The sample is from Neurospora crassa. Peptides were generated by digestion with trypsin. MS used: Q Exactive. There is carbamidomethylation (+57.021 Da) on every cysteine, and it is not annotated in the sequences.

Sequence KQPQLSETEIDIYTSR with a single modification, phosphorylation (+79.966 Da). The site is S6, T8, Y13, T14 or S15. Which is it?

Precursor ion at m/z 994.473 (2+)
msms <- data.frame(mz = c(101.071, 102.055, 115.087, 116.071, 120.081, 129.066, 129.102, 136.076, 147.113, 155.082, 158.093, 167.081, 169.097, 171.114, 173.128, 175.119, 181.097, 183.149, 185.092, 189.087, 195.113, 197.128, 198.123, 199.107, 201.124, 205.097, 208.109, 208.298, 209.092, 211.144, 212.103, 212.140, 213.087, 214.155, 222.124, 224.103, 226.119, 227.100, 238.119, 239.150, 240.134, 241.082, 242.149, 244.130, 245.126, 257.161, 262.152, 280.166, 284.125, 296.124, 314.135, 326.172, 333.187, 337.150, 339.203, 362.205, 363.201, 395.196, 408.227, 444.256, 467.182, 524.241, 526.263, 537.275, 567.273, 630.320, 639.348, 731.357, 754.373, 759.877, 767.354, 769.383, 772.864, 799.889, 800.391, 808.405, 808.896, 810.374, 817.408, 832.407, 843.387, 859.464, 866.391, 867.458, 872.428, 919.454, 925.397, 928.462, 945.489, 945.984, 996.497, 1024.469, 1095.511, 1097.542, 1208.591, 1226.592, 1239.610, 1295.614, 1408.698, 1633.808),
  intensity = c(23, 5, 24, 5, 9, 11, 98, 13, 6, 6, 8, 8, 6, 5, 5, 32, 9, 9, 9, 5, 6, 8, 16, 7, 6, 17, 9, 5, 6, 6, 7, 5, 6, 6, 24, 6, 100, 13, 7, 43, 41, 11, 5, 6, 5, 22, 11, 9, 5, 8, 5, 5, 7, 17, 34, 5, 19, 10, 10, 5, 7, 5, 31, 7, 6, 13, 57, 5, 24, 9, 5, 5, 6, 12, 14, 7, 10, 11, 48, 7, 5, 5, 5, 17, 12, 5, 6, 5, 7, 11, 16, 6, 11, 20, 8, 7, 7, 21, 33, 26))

S6 is the modified position, so the peptide reads KQPQLS[Phospho]ETEIDIYTSR. For y9 at 1097.542 and y10 at 1226.592, S6 gives a match and placement on T8 gives none. The assignment to S6 agrees with y4 at 526.263, y5 at 639.348 and y6 at 754.373, while the assignment to Y13 does not. The ions y4 at 526.263, y5 at 639.348 and y6 at 754.373 fit S6 and not T14.

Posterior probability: 99%
Peak labels: 101.071 imm Q, 102.055 imm E, 136.076 imm Y, 158.093 y1-NH3, 175.119 y1, 239.150 b2-H2O, 240.134 b2-NH3, 245.126 y2-NH3, 257.161 b2, 262.152 y2, 339.203 int PQL, 363.201 y3, 526.263 y4, 639.348 y5, 754.373 y6, 817.408 y14-H3PO4++, 866.391 y14++, 867.458 y7, 945.489 precursor-H3PO4++, 945.984 precursor-H3PO4++ M+1, 996.497 y8, 1097.542 y9, 1208.591 y10-H2O, 1226.592 y10, 1295.614 y11-H3PO4, 1408.698 y12-H3PO4, 1633.808 y14-H3PO4